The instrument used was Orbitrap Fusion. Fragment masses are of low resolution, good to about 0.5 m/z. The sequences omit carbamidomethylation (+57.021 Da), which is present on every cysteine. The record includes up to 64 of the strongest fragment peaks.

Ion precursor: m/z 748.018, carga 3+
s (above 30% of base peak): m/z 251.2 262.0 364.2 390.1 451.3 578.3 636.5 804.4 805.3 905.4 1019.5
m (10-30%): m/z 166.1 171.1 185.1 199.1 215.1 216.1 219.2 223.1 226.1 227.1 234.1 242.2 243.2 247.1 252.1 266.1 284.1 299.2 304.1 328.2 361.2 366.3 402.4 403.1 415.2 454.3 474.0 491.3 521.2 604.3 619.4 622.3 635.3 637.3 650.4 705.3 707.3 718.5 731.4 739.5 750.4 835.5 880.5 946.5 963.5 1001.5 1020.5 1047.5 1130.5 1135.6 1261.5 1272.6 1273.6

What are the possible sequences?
{"LHISPSNMTNQNTPEYMEK[Label:13C(6)15N(2)]": 0.99}

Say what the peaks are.
223.1 a2, 226.1 b4²⁺, 251.2 b2, 284.1 y2, 364.2 b3, 415.2 y3, 451.3 b4, 491.3 b9²⁺, 578.3 y4, 635.3 b6, 707.3 y5, 731.4 b7-H2O, 804.4 y6, 805.3 y6 isotope, 880.5 b8, 905.4 y7, 963.5 b9-H2O, 1001.5 y8-H2O, 1019.5 y8, 1020.5 y8 isotope, 1130.5 y9-NH3, 1261.5 y10